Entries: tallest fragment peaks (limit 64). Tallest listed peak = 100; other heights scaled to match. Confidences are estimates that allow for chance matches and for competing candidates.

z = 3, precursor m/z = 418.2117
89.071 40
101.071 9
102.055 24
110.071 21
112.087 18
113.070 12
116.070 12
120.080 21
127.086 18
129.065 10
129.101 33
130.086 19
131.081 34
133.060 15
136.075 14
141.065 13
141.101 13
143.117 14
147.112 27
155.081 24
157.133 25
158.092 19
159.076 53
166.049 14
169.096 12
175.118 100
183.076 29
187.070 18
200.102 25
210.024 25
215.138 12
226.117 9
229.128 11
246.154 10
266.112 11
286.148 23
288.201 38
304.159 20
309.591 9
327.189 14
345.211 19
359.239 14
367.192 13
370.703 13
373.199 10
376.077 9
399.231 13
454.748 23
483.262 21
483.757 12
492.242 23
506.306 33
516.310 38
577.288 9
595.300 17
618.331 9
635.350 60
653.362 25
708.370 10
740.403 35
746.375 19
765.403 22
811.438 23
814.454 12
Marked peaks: y1 = 175.12 | y2 = 304.16 | y4 = 516.31 | y5 = 653.36 | y5++ = 327.19 | y6 = 740.40 | y6++ = 370.70 | y7 = 811.44 | y8++ = 454.75 | y9++ = 483.26 | b2 = 159.08 | y1-NH3 = 158.09 | y2-H2O = 286.15 | y3-H2O = 399.23 | y5-H2O = 635.35 | b2-H2O = 141.07 | a2 = 131.08 | int(GP-CO) = 127.09 | int(PA-CO) = 141.10 | int(GP) = 155.08 | int(PA) = 169.10 | int(GE) = 187.07 | int(GPA) = 226.12 | immonium E = 102.06 | immonium H = 110.07 | immonium R-NH3 = 112.09
Putative peptide: TGEGPASHVLER
Assignment confidence: 99%
Mods: none
Calculated monoisotopic mass: 1251.6208 Da
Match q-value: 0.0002
Source protein: RDD domain-containing protein (NITMOv2_0867, A0A0K2G9M6)
Location: 2-13
Protein's organism: Nitrospira moscoviensis
Neutral mass: 1251.613 Da

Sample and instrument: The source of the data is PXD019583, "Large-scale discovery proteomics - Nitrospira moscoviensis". Organism of origin: Nitrospira moscoviensis. The sample: run type: fraction series; strain: M-1; genome: NZ_CP011801.1; material: cells; medium: NOB mineral salts medium with nitrite; setting: membrane bioreactor, steady state; extract: soluble protein fraction, high pH reversed-phase fractionated; fraction: high pH fraction 2. The peptides come from proteins digested with trypsin. Measured on Q Exactive.